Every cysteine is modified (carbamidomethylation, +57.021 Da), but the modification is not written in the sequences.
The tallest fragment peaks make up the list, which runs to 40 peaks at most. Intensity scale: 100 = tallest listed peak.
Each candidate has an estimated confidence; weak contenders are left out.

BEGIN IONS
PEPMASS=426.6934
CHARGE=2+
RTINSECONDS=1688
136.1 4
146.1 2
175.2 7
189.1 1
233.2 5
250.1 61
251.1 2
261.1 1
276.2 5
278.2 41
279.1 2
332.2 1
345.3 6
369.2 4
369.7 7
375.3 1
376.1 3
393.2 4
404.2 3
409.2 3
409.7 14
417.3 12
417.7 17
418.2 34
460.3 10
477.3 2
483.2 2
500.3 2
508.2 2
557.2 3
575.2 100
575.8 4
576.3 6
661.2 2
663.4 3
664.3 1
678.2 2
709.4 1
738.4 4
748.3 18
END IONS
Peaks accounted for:
- 175.2: y1 +R
- 345.3: y3 +GI
- 460.3: y4 +D
- 575.2: y5 +D
- 738.4: y6 +Y
- 369.7: y6^2
- 278.2: b2 +NY
- 393.2: b3 +D
- 508.2: b4 +D
- 557.2: y5-H2O
- 261.1: b2-NH3
- 376.1: b3-NH3
- 250.1: a2
- 417.7: precursor-H2O^2
- 136.1: imm Y
Suggested sequence: NYDDGIR (0.99)
Mods: none
Chemical formula: C35H53N11O14
Calculated monoisotopic mass: 851.3773 Da
Protein: Uncharacterized protein (AB1Y20_019981, A0AB34JTT7)
Position in protein: 299-305
Precursor neutral mass: 851.372 Da

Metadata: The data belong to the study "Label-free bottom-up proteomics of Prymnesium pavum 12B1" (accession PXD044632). Sample species: Prymnesium parvum. Recorded for this sample: strain: 12B1; material: lyophilized cell pellet; extract: tryptic peptides (urea/SDS lysate). Digestion: trypsin. Run on Orbitrap Fusion, fragmented with CID. Low-resolution MS/MS; allow 0.5 m/z on fragment masses.